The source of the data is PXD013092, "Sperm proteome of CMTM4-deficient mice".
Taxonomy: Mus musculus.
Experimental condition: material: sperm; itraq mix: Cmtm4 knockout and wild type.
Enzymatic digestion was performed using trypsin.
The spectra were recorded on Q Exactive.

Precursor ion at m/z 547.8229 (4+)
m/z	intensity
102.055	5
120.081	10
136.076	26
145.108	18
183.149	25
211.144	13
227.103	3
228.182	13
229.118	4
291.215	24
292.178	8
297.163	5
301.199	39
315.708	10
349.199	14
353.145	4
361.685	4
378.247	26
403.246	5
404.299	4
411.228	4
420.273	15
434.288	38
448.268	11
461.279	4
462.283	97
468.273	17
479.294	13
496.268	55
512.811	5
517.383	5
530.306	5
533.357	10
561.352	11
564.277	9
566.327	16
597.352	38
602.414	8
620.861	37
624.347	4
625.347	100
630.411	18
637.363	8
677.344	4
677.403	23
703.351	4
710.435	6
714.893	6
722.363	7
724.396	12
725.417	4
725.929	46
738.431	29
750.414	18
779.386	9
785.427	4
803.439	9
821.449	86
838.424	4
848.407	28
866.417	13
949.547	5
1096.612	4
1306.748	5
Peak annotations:
291.215 → y1 +K[+144.1021]
378.247 → y2 +S
479.294 → y3 +T
566.327 → y4 +S
637.363 → y5 +A
724.396 → y6 +S
821.449 → y7 +P
411.228 → y7²⁺
620.861 → y9²⁺ +FK[+144.1021]
677.403 → y10²⁺ +L
725.929 → y11²⁺ +P
292.178 → b1 +[+144.1021]-F
349.199 → b2 +G
462.283 → b3 +L
625.347 → b4 +Y
738.431 → b5 +L
803.439 → y7-H2O
434.288 → a3
597.352 → a4
710.435 → a5
183.149 → LP-CO internal
211.144 → LP internal
420.273 → FK[+144.1021] internal
533.357 → LFK[+144.1021] internal
630.411 → PLFK[+144.1021] internal
120.081 → immonium F
136.076 → immonium Y
145.108 → whole tag
Assignment: [+144.1021]-FGLYLPLFK[+144.1021]PSASTSK[+144.1021]
Estimated confidence: very high, 99%
Chemical formula: C97[13C]9H166N21[15N]3O25
Share of listed intensity explained: 69%
Bonds covered: 14 of 15
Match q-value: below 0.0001
Residues whose order the peaks leave open: F8-K9